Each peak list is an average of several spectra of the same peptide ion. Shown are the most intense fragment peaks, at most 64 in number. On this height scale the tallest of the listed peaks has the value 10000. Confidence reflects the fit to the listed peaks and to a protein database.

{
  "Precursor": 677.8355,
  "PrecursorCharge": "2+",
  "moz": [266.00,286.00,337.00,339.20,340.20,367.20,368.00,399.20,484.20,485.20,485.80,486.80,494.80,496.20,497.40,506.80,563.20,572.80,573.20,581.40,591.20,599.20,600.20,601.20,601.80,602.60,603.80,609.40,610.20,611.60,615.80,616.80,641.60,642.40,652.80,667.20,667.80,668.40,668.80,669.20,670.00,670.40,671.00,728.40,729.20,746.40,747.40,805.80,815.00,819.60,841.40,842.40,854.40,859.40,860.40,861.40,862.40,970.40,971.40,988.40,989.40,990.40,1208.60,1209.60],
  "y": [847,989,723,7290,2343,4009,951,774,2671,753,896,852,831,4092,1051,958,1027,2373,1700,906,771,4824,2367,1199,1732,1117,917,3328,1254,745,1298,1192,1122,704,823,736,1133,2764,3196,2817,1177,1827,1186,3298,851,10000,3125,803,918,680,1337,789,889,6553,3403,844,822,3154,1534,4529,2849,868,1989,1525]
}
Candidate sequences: {"E[Glu->pyro-Glu]VGVELFDEAHK": "99%"}
Calculated monoisotopic mass: 1353.6565 Da
Cleavages seen: 7 of 11
Order taken from the database: E1-V2, G3-V4, E9-H11
Peak identities: y(4) = 484.20 | y(5) = 599.20 | y(6) = 746.40 | y(7) = 859.40 | y(8) = 988.40 | y(8)^2 = 494.80 | y(10)^2 = 572.80 | b(4) = 367.20 | b(5) = 496.20 | b(6) = 609.40 | b(11) = 1208.60 | y(7)-H2O = 841.40 | b(6)-H2O = 591.20 | a(4) = 339.20 | parent-H2O^2 = 668.80 | y(4) M+1 = 485.20 | b(5) M+1 = 497.40 | y(5) M+1 = 600.20 | y(6) M+1 = 747.40 | y(7) M+1 = 860.40 | y(8) M+1 = 989.40 | b(11) M+1 = 1209.60

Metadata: Source species: Danio rerio. Fragmentation: CID. The fragment scans are low resolution (about ±0.5 m/z).